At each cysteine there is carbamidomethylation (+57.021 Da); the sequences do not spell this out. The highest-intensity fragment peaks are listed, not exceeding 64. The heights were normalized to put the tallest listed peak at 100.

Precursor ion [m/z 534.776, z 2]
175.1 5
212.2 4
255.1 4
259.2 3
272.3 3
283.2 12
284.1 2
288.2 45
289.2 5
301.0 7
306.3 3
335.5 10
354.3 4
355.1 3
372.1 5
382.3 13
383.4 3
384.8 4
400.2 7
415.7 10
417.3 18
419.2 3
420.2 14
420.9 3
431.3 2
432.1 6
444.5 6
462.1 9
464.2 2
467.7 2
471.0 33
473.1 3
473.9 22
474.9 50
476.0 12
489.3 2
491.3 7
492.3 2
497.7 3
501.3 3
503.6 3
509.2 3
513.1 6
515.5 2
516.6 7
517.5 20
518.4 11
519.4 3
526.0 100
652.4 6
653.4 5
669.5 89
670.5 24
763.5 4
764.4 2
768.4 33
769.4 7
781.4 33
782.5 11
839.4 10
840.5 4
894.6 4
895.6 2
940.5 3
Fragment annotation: 175.1 y1; 288.2 y2; 417.3 y3; 669.5 y5; 335.5 y5^2; 768.4 y6; 384.8 y6^2; 839.4 y7; 420.2 y7^2; 940.5 y8; 471.0 y8^2; 781.4 b8; 212.2 b3-H2O; 283.2 b4-H2O; 382.3 b5-H2O; 526.0 precursor-H2O^2; 383.4 b5-H2O isotope; 670.5 y5 isotope; 769.4 y6 isotope; 782.5 b8 isotope; 840.5 y7 isotope
Suggested sequence: GATAVHDELR, 99%
Elemental formula: C44H73N15O16
Calculated monoisotopic mass: 1067.5360 Da
Observed mass: 1067.537 Da
Order not shown by the fragments: G1-A2, H6-D7

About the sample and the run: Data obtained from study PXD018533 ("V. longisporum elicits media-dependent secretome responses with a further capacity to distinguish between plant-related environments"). Taxon: Verticillium longisporum. Experimental condition: strain: Vl43; material: culture supernatant (exoproteome); medium: simulated xylem medium; time: 4 days in test medium after 4 days pre-culture. Proteins were digested with trypsin. Spectra from LTQ Orbitrap Velos, fragmentation method CID. MS2 resolution: low (0.5 m/z tolerance).